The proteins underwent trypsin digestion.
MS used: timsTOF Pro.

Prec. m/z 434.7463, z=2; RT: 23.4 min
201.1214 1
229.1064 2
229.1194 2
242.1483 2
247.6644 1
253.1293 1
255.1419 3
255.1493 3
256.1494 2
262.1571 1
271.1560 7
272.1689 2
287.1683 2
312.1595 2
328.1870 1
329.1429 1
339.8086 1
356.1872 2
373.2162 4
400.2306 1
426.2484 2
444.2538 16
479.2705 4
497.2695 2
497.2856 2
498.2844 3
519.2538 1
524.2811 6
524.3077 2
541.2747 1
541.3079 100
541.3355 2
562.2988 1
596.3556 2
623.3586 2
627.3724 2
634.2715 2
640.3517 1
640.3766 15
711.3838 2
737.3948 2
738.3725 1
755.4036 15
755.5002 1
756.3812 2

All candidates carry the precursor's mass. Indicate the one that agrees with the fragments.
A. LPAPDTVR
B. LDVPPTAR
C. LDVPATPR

Answer: C

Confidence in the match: secure
Fragment annotation: {"a2+": 201.1214, "b2+": 229.1194, "y2-NH3+": 255.1419, "y5-H2O++": 262.1571, "y5++": 271.1560, "y2+": 272.1689, "b3+": 328.1870, "y3-NH3+": 356.1872, "y3+": 373.2162, "y4-H2O+": 426.2484, "y4+": 444.2538, "y5-NH3+": 524.2811, "y5+": 541.3079, "y6-NH3+": 623.3586, "y6+": 640.3766, "y7-H2O+": 737.3948, "y7-NH3+": 738.3725, "y7+": 755.4036}